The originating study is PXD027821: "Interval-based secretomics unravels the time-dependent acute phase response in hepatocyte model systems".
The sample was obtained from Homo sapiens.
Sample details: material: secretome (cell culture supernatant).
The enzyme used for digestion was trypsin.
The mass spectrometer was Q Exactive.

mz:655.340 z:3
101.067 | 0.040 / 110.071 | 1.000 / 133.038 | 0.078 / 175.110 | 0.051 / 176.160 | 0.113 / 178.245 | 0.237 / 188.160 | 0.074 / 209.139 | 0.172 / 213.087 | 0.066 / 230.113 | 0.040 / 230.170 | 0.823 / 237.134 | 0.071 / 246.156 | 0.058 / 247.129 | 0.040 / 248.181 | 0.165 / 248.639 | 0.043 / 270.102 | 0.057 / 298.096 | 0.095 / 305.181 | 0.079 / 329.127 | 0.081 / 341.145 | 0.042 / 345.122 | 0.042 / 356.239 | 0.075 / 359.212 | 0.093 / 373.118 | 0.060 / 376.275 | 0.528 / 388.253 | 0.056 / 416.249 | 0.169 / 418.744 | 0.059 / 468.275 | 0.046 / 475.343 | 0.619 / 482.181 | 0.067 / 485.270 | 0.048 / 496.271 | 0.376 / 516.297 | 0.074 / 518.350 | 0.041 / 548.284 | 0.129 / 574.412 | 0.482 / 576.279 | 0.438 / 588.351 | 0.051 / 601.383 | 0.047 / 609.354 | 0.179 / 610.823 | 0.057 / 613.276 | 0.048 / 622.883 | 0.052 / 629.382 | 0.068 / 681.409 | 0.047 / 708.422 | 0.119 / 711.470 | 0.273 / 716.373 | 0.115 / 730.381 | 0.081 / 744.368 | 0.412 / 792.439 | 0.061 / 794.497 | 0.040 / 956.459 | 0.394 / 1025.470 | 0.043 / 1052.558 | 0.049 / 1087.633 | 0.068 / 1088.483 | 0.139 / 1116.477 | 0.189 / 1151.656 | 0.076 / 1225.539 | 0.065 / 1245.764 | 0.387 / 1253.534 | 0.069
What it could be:
  [TMT6plex]-WC[Carbamidomethyl]PAPDC[Carbamidomethyl]HHVVK[TMT6plex] (confidence 99%)
Molecular formula: C82[13C]8H136N22[15N]2O21S2 | Cleavages seen: 8 of 11 | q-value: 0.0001 | Organism: Homo sapiens
Labelled peaks:
110.071: Imm-H
209.139: int. HV-CO
213.087: int. PD
230.170: intact tag
237.134: int. HV
270.102: int. C[Carbamidomethyl]H-CO
298.096: int. C[Carbamidomethyl]H
329.127: int. C[Carbamidomethyl]PA
356.239: y4++
373.118: int. PDC[Carbamidomethyl]
376.275: y1
388.253: a1
416.249: b1
475.343: y2
496.271: y6-NH3++
548.284: a2
574.412: y3
576.279: b2
610.823: y8++
711.470: y4
716.373: a4
744.368: b4
1088.483: a7
1116.477: b7
1225.539: a8
1253.534: b8